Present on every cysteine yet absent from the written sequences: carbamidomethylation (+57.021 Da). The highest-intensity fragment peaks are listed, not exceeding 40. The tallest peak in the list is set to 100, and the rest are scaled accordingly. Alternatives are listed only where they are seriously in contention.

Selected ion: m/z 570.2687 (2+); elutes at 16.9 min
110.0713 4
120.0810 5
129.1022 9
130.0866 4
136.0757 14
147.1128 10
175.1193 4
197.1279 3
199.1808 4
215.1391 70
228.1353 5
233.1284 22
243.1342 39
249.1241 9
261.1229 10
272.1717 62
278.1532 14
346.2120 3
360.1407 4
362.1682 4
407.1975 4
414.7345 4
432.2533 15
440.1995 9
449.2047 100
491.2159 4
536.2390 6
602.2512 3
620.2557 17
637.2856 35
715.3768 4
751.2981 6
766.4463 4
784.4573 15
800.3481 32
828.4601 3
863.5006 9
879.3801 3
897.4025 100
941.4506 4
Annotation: 129.1022 = y1-18 | 130.0866 = y1-17 | 136.0757 = imm Y | 147.1128 = y1 | 215.1391 = a2 | 233.1284 = internal-PY-28 | 243.1342 = b2 | 261.1229 = internal-PY | 278.1532 = y2 | 360.1407 = internal-TEE | 362.1682 = internal-PYT | 407.1975 = y3 | 440.1995 = y7-18(2+) | 449.2047 = y7(2+) | 491.2159 = internal-EPYT | 536.2390 = y4 | 620.2557 = y5-17 | 637.2856 = y5 | 751.2981 = internal-PYTEEM | 800.3481 = y6 | 897.4025 = y7
Potential peptides:
- LEPYTEEMK | 0.99
PTMs: none
Molecular formula: C50H78N10O18S
Calculated mass: 1138.5216 Da
Intensity explained: 76%
Bond coverage: 7 of 8
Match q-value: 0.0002
Protein: Putative apolipoprotein A-IV-like (LOC118312721, A0A2U9AXK0)
Residues: 118-126
Protein's organism: Scophthalmus maximus
Measured neutral mass: 1138.523 Da

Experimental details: The analysed material came from Scophthalmus maximus. The sample: material: liver lipid droplets; time: 48 hours post-injection; treatment: PBS injection (control). Proteolysis was carried out with trypsin. Note that the data were acquired on Q Exactive HF with HCD fragmentation.